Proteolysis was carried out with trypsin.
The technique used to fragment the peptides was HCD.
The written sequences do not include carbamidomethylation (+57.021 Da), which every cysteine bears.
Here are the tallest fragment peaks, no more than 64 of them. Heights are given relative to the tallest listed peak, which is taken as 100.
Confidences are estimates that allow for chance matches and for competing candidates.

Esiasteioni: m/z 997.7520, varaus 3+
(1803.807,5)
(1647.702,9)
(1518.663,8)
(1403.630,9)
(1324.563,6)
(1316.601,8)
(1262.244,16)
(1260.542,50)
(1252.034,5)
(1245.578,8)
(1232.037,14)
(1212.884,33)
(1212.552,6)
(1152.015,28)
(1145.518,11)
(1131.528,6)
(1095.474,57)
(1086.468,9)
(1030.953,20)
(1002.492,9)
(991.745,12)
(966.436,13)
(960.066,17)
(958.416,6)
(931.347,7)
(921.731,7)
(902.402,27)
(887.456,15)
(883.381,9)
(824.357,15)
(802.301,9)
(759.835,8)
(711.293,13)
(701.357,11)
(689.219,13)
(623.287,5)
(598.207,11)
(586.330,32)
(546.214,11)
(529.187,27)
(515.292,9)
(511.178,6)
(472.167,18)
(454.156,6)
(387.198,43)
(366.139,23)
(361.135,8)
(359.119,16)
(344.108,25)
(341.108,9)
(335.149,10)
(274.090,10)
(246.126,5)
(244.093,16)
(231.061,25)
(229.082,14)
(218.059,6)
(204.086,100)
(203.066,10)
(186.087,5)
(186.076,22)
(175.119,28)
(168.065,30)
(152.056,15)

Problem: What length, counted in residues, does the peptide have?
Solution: The peptide is 27 residues long.

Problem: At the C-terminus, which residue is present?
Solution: Arginine, written R.

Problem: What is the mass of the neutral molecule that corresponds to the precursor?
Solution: 2990.234 Da, from (m/z − 1.00728) × 3.

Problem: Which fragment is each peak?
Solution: {"y1 +R": 175.119, "y3 +PD": 387.198, "y4 +K": 515.292, "y5 +A": 586.330, "y6 +D": 701.357, "y8 +SV": 887.456, "y9 +D": 1002.492, "y10 +E": 1131.528, "y11 +N": 1245.578, "y11²⁺": 623.287, "y12 +A": 1316.601, "y13 +S": 1403.630, "y14 +D": 1518.663, "y14²⁺": 759.835, "y15 +E": 1647.702, "y15²⁺": 824.357, "y17 +GV": 1803.807, "y17²⁺": 902.402, "y18²⁺ +Q": 966.436, "y19²⁺ +E": 1030.953, "y20²⁺ +E": 1095.474, "y21²⁺ +I": 1152.015, "y22²⁺ +C": 1232.037, "y23²⁺ +G": 1260.542, "y24²⁺ +Q": 1324.563, "y24³⁺": 883.381, "y25³⁺ +D": 921.731, "y26³⁺ +D": 960.066, "b2 +[+42.0106]-AD": 229.082, "b3 +D": 344.108, "b4 +Q": 472.167, "b5 +G": 529.187, "b6 +C": 689.219, "b7 +I": 802.301, "b8 +E": 931.347, "y20-H2O²⁺": 1086.468, "y23-NH3²⁺": 1252.034, "b4-H2O": 454.156, "b5-H2O": 511.178, "precursor-H2O³⁺": 991.745, "internal QG": 186.087, "internal DS": 203.066, "internal GC": 218.059, "internal DD": 231.061, "internal DQ": 244.093, "internal DDQ": 359.119}

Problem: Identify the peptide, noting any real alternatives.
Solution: [+42.0106]-ADDQGCIEEQGVEDSANEDSVDAKPDR (prob. 99%)